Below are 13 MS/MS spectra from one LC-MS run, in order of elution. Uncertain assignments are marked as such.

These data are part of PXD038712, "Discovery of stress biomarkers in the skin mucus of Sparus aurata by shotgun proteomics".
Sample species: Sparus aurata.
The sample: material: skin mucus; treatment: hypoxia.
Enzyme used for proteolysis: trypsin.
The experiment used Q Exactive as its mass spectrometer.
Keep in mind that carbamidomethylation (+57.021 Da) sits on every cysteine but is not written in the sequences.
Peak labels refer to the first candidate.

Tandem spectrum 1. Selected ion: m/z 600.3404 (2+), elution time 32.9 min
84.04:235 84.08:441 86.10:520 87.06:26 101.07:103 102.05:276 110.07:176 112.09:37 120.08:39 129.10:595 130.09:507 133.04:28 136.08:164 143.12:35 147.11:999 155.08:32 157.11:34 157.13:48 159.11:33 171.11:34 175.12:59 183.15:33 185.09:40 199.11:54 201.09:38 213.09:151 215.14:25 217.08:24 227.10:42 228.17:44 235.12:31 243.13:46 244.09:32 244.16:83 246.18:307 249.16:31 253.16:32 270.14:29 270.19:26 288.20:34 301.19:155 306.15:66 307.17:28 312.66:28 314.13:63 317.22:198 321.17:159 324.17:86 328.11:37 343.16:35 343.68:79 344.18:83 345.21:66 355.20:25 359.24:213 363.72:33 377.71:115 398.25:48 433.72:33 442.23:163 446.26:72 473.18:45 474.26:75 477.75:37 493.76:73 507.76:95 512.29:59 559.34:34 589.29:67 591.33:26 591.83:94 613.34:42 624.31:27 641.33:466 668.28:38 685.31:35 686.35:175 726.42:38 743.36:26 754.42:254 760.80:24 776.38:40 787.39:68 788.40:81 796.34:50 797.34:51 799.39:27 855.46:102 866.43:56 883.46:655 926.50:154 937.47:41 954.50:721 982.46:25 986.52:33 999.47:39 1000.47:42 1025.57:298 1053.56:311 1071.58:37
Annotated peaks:
* 147.11 = y1
* 246.18 = y2
* 317.22 = y3
* 446.26 = y4
* 559.34 = y5
* 270.19 = b2
* 398.25 = b3
* 512.29 = b4
* 641.33 = b5
* 321.17 = b5^2
* 754.42 = b6
* 377.71 = b6^2
* 883.46 = b7
* 442.23 = b7^2
* 954.50 = b8
* 477.75 = b8^2
* 1053.56 = b9
* 129.10 = y1-18
* 130.09 = y1-17
* 228.17 = y2-18
* 253.16 = b2-17
* 624.31 = b5-17
* 312.66 = b5-17^2
* 866.43 = b7-17
* 433.72 = b7-17^2
* 937.47 = b8-17
* 613.34 = a5
* 726.42 = a6
* 855.46 = a7
* 926.50 = a8
* 1025.57 = a9
* 591.33 = precursor-18^2
* 591.83 = precursor-17^2
* 143.12 = internal-AV-28
* 171.11 = internal-AV
* 201.09 = internal-EA
* 215.14 = internal-EI-28
* 243.13 = internal-EI
* 244.09 = internal-NE
* 84.04 = imm E-18
* 84.08 = imm K-17
* 86.10 = imm L/I
* 87.06 = imm N
* 101.07 = imm Q
* 102.05 = imm E
* 112.09 = imm R-17
Rank 1: RLQNEIEAVK (firm, 99%)

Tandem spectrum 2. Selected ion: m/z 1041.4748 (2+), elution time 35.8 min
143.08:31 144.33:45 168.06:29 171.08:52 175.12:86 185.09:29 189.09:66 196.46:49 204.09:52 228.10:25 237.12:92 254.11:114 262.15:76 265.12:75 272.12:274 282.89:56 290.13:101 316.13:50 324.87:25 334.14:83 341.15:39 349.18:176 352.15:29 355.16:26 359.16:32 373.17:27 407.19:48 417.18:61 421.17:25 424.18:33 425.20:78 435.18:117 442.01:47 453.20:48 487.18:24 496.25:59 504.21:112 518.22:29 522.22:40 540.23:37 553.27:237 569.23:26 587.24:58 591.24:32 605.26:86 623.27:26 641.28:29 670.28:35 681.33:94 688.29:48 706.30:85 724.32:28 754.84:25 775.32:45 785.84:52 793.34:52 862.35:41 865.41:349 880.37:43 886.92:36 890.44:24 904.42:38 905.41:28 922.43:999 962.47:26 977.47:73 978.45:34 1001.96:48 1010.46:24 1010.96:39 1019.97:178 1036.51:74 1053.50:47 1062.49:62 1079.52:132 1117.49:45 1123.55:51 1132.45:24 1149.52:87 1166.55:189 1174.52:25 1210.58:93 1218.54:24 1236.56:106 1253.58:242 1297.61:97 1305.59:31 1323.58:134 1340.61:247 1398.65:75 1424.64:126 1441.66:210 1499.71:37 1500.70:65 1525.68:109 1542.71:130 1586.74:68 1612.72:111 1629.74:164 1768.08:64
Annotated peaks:
* 175.12 = y1
* 262.15 = y2
* 349.18 = y3
* 496.25 = y4
* 553.27 = y5
* 681.33 = y6
* 865.41 = y8
* 922.43 = y9
* 1079.52 = y10
* 1166.55 = y11
* 1253.58 = y12
* 1340.61 = y13
* 1441.66 = y14
* 1542.71 = y15
* 1629.74 = y16
* 189.09 = b2
* 290.13 = b3
* 453.20 = b4
* 540.23 = b5
* 641.28 = b6
* 904.42 = y9-18
* 905.41 = y9-17
* 1062.49 = y10-17
* 1149.52 = y11-17
* 1236.56 = y12-17
* 1323.58 = y13-17
* 1424.64 = y14-17
* 1525.68 = y15-17
* 1612.72 = y16-17
* 171.08 = b2-18
* 272.12 = b3-18
* 435.18 = b4-18
* 522.22 = b5-18
* 623.27 = b6-18
* 724.32 = b7-18
* 425.20 = a4
* 185.09 = internal-PS
* 237.12 = internal-TY-28
* 265.12 = internal-TY
* 334.14 = internal-STY-18
* 352.15 = internal-STY
Rank 1: TSTYSTTSSSR(cit)GPSQGFSSR (good, 90%)

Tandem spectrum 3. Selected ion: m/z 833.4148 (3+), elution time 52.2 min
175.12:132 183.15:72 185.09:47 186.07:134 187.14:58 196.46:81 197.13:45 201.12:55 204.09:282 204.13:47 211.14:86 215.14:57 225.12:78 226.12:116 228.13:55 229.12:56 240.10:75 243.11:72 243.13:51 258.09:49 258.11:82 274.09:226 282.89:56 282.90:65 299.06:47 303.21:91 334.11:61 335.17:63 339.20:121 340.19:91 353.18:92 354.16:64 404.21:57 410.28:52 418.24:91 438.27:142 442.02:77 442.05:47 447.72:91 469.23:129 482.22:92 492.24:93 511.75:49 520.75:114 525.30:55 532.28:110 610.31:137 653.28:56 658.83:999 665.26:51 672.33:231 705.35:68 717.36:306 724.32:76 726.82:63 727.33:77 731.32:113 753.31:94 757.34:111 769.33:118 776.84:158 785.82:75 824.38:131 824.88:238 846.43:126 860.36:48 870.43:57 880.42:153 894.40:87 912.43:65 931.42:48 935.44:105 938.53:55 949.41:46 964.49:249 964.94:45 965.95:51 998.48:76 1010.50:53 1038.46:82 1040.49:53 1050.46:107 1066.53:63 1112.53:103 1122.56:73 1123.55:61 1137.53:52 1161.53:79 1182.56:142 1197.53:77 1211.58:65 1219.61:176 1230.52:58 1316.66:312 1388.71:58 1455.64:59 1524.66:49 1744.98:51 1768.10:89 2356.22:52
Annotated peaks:
* 340.19 = y7^2
* 964.49 = y10
* 1122.56 = y12
* 1219.61 = y13
* 610.31 = y13^2
* 1316.66 = y14
* 658.83 = y14^2
* 226.12 = b2
* 339.20 = b3
* 438.27 = b4
* 525.30 = b5
* 912.43 = b9
* 1040.49 = b11
* 1182.56 = b13
* 201.12 = y2-17
* 410.28 = a4
* 353.18 = internal-APPS
Rank 1: PQLVSQDSGAGAAPPSAPTSTTTSAAK (good, 90%)

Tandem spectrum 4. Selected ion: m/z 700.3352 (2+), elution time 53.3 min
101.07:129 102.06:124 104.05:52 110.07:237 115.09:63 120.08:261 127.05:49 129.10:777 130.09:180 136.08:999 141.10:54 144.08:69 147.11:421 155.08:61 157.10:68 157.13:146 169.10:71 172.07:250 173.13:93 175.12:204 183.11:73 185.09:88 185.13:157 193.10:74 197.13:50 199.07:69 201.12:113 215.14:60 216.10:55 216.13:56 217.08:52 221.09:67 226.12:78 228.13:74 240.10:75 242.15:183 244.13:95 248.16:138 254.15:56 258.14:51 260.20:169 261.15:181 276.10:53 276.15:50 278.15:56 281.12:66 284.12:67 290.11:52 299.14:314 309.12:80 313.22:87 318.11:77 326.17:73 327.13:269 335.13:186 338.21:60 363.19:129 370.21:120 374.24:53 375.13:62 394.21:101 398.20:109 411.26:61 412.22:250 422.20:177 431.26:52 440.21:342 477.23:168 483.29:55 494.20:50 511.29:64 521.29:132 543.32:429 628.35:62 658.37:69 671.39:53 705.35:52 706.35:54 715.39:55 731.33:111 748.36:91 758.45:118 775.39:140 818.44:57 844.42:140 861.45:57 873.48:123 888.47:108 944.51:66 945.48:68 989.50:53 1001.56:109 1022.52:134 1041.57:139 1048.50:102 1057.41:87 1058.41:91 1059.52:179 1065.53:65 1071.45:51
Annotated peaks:
* 147.11 = y1
* 248.16 = y2
* 363.19 = y3
* 477.23 = y4
* 748.36 = y6
* 861.45 = y7
* 1065.53 = y9
* 172.07 = b2
* 335.13 = b3
* 129.10 = y1-18
* 130.09 = y1-17
* 731.33 = y6-17
* 1048.50 = y9-17
* 318.11 = b3-17
* 375.13 = b4-17
* 144.08 = a2
* 120.08 = imm F
* 136.08 = imm Y
Rank 1: NGYGFINR(cit)NDTK (firm, 98%)

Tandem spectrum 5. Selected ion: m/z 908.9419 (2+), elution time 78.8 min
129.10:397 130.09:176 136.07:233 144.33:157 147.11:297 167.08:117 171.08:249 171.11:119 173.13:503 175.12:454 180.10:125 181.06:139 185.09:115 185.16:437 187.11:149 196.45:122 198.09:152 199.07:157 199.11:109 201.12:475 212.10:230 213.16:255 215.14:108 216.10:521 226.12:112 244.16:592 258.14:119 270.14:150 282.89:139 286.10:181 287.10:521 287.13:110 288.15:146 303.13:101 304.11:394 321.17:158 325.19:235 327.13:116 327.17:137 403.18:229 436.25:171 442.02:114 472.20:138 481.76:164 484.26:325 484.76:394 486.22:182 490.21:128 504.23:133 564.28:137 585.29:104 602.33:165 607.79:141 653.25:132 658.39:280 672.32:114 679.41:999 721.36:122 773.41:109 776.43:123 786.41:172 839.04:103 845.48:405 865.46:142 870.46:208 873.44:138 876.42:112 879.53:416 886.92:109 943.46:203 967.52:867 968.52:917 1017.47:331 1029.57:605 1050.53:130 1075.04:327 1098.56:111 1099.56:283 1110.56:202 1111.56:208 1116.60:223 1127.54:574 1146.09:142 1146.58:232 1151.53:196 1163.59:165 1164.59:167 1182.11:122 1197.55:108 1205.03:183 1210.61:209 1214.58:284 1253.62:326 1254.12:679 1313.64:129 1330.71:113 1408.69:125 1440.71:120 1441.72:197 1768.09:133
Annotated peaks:
* 147.11 = y1
* 244.16 = y2
* 679.41 = y6
* 943.46 = y8
* 1127.54 = y10
* 564.28 = y10^2
* 1214.58 = y11
* 607.79 = y11^2
* 1313.64 = y12
* 201.12 = b2
* 288.15 = b3
* 504.23 = b5
* 129.10 = y1-18
* 130.09 = y1-17
* 845.48 = y8-98
* 1029.57 = y10-98
* 1116.60 = y11-98
* 1197.55 = y11-17
* 270.14 = b3-18
* 486.22 = b5-18
* 585.29 = b6-18
* 672.32 = b7-18
* 173.13 = a2
* 286.10 = internal-STD-18
* 304.11 = internal-STD
* 403.18 = internal-STDV
* 436.25 = internal-PPLQ
Rank 1: SISTDVSPSPS(ph)PPLQPK (firm, 98%)

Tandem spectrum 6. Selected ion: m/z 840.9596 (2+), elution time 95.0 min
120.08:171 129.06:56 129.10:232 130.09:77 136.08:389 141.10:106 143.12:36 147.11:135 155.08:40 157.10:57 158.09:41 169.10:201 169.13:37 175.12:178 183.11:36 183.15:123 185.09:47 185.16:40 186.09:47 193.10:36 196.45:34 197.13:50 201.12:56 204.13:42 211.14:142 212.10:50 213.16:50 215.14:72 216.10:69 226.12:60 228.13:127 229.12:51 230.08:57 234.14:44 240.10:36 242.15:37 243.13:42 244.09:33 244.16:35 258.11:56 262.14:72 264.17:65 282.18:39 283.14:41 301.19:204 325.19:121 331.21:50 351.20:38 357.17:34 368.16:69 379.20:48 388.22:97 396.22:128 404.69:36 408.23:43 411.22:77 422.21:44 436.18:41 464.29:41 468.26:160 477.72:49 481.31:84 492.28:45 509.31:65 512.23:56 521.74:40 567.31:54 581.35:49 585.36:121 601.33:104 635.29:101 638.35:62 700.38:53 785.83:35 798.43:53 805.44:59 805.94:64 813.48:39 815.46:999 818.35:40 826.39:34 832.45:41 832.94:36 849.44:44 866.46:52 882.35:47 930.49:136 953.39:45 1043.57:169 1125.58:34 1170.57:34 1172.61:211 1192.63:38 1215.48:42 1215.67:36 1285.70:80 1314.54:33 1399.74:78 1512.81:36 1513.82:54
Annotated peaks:
* 175.12 = y1
* 331.21 = y3
* 468.26 = y4
* 581.35 = y5
* 815.46 = y7
* 408.23 = y7^2
* 930.49 = y8
* 1043.57 = y9
* 1172.61 = y10
* 1285.70 = y11
* 1399.74 = y12
* 1512.81 = y13
* 805.44 = y14^2
* 169.10 = b2
* 282.18 = b3
* 396.22 = b4
* 509.31 = b5
* 638.35 = b6
* 866.46 = b8
* 158.09 = y1-17
* 798.43 = y7-17
* 264.17 = b3-18
* 379.20 = b4-17
* 492.28 = b5-17
* 849.44 = b8-17
* 141.10 = a2
* 481.31 = a5
* 129.10 = internal-GV-28
* 157.10 = internal-GV
* 183.15 = internal-PL-28
* 201.12 = internal-ID-28
* 211.14 = internal-PL
* 215.14 = internal-LE-28
* 228.13 = internal-LN
* 229.12 = internal-ID
* 243.13 = internal-LE
* 325.19 = internal-PLN
* 357.17 = internal-NLE
* 567.31 = internal-PLNLE
* 805.94 = y14^2+i
* 1513.82 = y13+i
Rank 1: APLNLEIDPHIHGVR (firm, 99%)

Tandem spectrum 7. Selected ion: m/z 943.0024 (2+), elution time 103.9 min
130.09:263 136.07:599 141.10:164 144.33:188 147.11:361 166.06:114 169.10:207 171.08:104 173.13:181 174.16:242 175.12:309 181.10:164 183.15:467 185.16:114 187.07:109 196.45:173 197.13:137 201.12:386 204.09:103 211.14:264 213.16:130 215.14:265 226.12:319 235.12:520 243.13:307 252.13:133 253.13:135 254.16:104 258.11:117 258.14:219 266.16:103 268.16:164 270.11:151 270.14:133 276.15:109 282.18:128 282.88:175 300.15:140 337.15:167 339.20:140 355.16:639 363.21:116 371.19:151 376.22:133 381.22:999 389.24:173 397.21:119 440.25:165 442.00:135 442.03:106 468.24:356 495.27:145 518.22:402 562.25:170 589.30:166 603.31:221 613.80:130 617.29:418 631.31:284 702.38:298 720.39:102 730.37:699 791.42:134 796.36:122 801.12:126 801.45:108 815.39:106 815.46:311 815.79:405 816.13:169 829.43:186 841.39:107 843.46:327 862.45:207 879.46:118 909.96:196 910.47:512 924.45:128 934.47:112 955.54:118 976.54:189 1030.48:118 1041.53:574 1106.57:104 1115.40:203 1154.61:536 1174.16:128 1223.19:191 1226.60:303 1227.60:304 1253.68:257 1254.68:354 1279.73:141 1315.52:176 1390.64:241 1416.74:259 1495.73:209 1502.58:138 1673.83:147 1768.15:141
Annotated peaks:
* 147.11 = y1
* 381.22 = y3
* 1041.53 = y9
* 1154.61 = y10
* 1253.68 = y11
* 1416.74 = y12
* 1673.83 = y15
* 211.14 = b2
* 282.18 = b3
* 339.20 = b4
* 468.24 = b5
* 631.31 = b6
* 730.37 = b7
* 843.46 = b8
* 130.09 = y1-17
* 266.16 = y2-18
* 363.21 = y3-18
* 924.45 = y8-18
* 183.15 = a2
* 440.25 = a5
* 603.31 = a6
* 702.38 = a7
* 815.46 = a8
* 226.12 = internal-PAG
* 258.11 = internal-AGE
* 355.16 = internal-PAGE
* 376.22 = internal-YVI
* 518.22 = internal-PAGEY
* 562.25 = internal-PSTFE
* 617.29 = internal-PAGEYV
* 136.07 = imm Y
* 1254.68 = y11+i
Rank 1: LPAGEYVIVPSTFEPHK as its M+1 isotope (firm, 99%)

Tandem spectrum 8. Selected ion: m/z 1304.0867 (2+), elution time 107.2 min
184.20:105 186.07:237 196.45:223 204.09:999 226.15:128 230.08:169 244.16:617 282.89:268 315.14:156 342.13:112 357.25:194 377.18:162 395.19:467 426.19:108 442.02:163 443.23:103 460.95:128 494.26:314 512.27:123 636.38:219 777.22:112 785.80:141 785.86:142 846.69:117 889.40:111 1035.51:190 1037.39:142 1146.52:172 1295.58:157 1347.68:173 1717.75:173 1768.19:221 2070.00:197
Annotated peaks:
* 244.16 = y2
* 357.25 = y3
* 889.40 = y7
* 1146.52 = y21^2
* 315.14 = b2
* 1717.75 = b16
* 226.15 = y2-18
Rank 1: WQGIYMSHDADGSGVICDQELPK as its M+1 isotope (tentative, 60%); or other (tentative, 40%)

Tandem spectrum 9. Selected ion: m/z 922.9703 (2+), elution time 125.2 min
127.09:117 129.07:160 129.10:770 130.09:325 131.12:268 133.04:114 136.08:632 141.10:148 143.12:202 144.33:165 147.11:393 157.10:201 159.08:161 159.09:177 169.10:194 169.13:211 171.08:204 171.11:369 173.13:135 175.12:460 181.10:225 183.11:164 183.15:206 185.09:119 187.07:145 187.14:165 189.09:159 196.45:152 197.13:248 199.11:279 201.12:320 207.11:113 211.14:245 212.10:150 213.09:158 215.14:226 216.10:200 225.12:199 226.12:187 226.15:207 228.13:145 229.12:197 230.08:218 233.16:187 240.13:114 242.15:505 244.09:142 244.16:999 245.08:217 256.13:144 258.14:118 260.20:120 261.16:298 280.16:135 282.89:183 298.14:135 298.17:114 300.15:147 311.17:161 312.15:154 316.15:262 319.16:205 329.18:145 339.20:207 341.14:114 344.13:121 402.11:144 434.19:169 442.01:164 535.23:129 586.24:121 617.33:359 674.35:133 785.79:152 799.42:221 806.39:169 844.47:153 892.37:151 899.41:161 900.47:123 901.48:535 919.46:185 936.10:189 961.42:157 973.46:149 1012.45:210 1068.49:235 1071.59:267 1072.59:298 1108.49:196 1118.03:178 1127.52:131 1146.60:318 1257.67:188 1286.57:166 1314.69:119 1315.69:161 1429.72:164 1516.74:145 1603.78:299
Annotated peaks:
* 147.11 = y1
* 244.16 = y2
* 806.39 = y7
* 919.46 = y8
* 1257.67 = y11
* 1314.69 = y12
* 1429.72 = y13
* 1516.74 = y14
* 1603.78 = y15
* 242.15 = b2
* 329.18 = b3
* 129.10 = y1-18
* 130.09 = y1-17
* 226.15 = y2-18
* 225.12 = b2-17
* 311.17 = b3-18
* 312.15 = b3-17
* 339.20 = internal-PLQ
* 1315.69 = y12+i
Rank 1: IQSSN(deam)GPLQLSMNMVPK (firm, 99%)

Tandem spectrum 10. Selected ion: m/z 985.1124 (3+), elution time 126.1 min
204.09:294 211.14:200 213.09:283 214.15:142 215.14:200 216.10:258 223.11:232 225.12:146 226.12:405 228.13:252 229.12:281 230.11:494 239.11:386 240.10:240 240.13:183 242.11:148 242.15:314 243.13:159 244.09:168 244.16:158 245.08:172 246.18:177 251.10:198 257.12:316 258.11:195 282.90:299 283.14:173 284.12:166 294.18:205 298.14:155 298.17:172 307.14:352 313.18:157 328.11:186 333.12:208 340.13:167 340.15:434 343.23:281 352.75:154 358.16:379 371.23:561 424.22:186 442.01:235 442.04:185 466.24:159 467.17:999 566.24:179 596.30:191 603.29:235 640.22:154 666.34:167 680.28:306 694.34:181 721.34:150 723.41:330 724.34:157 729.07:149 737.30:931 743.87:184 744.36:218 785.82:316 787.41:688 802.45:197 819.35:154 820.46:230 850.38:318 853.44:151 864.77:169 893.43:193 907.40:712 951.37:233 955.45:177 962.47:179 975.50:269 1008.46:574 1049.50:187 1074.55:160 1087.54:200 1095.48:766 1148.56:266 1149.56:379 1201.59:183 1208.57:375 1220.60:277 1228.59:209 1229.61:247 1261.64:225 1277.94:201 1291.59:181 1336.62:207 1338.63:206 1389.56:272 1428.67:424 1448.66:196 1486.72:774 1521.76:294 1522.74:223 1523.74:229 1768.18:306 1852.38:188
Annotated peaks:
* 307.14 = y2
* 467.17 = y3
* 566.24 = y4
* 680.28 = y5
* 737.30 = y6
* 850.38 = y7
* 907.40 = y8
* 1008.46 = y9
* 1095.48 = y10
* 1208.57 = y11
* 1336.62 = y12
* 243.13 = b2
* 358.16 = b3
* 1389.56 = b13
* 724.34 = y13-17^2
* 225.12 = b2-18
* 340.15 = b3-18
* 215.14 = a2
* 228.13 = internal-GLG
Rank 1: ELDLSDNDVEDSGVQQLSTGLGNVCCK as its M+1 isotope (good, 95%)

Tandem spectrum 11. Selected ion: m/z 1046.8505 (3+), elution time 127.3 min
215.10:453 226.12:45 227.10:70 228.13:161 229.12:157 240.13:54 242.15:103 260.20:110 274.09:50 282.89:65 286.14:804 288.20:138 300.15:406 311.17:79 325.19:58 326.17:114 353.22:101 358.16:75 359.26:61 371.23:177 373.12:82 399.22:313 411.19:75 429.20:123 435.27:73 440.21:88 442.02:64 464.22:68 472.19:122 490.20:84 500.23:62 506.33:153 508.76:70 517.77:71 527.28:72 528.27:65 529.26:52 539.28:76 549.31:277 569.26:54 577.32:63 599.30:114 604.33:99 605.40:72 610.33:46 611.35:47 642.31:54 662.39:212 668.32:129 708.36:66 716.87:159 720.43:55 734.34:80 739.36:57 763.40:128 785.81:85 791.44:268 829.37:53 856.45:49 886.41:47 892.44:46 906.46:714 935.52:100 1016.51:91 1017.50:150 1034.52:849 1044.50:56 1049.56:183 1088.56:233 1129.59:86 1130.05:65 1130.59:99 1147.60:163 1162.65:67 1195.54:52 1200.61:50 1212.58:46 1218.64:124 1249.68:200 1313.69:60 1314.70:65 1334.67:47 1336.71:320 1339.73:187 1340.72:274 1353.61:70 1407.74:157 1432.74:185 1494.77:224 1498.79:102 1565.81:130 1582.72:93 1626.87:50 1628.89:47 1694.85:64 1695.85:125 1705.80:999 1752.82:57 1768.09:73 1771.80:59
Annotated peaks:
* 288.20 = y2
* 435.27 = y3
* 549.31 = y4
* 662.39 = y5
* 791.44 = y6
* 906.46 = y7
* 1034.52 = y8
* 517.77 = y8^2
* 1147.60 = y9
* 1218.64 = y10
* 1432.74 = y12
* 716.87 = y12^2
* 215.10 = b2
* 1016.51 = y8-18
* 1017.50 = y8-17
* 508.76 = y8-18^2
* 1129.59 = y9-18
* 1130.59 = y9-17
* 708.36 = y12-17^2
* 1044.50 = b19-17^2
* 286.14 = internal-VDA
* 300.15 = internal-DAL
* 358.16 = internal-DEI
* 399.22 = internal-VDAL
Rank 1: DVDAAYMN(deam)KVELEARVDALQDEINFLR (fair, 80%); or DVDAAYMNKVELEARVDALQDEINFLR as its M+1 isotope (speculative, 10%)
Deamidation and a 13C precursor both add about 1 Da.

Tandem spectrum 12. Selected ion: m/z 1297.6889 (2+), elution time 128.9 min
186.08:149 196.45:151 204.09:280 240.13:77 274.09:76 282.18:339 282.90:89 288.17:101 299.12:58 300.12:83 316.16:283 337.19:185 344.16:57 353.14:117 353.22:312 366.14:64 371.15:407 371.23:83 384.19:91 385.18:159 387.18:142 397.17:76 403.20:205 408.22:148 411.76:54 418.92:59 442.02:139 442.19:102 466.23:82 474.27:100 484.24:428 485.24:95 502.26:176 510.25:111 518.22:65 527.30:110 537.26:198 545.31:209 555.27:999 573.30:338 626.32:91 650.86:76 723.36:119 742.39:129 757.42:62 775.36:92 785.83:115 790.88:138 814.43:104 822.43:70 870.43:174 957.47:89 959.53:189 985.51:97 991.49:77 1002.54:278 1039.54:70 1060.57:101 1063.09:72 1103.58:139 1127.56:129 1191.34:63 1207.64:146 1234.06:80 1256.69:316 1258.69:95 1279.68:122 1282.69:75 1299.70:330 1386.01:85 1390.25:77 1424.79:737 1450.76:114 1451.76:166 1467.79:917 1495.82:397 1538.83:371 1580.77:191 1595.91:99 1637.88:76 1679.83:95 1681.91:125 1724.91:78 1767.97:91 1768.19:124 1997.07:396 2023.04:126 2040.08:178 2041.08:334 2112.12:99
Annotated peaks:
* 1002.54 = y9
* 1103.58 = y10
* 1299.70 = y12
* 1467.79 = y14
* 1538.83 = y15
* 1637.88 = y16
* 1724.91 = y17
* 2040.08 = y20
* 300.12 = b3
* 371.15 = b4
* 484.24 = b5
* 555.27 = b6
* 723.36 = b8
* 870.43 = b9
* 957.47 = b10
* 1127.56 = b12
* 985.51 = y9-17
* 1282.69 = y12-17
* 1450.76 = y14-17
* 2023.04 = y20-17
* 353.14 = b4-18
* 466.23 = b5-18
* 537.26 = b6-18
* 240.13 = internal-APA
* 282.18 = internal-PAL
* 316.16 = internal-PAF
* 337.19 = internal-APAP
* 353.22 = internal-PALA
* 403.20 = internal-PAFS
* 502.26 = internal-PAFSV
* 573.30 = internal-PAFSVA
* 1451.76 = y14-17+i
* 2041.08 = y20+i
Rank 1: SDPALAPAFSVAPAPVTPSAQ(deam)IMRAK (fair, 65%); or SDPALAPAFSVAPAPVTPSAQIMR(cit)AK (speculative, 15%); or other (speculative, 20%)
Too few site-determining ions to place the modification firmly.

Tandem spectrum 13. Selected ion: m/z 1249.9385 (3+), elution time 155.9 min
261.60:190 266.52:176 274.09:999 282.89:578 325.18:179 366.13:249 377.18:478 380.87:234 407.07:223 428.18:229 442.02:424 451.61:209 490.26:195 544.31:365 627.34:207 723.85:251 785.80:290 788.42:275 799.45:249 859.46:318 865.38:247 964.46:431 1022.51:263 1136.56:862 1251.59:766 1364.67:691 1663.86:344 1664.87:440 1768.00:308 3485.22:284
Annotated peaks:
* 377.18 = y3
* 490.26 = y4
* 788.42 = y8
* 859.46 = y9
* 1022.51 = y10
* 1136.56 = y12
* 1251.59 = y13
* 1364.67 = y14
* 964.46 = b10
* 723.85 = b14^2
Rank 1: MIGGNSAPHVPWQAMVYLSEDVLDGGYAGGALISDR as its M+1 isotope (good, 90%)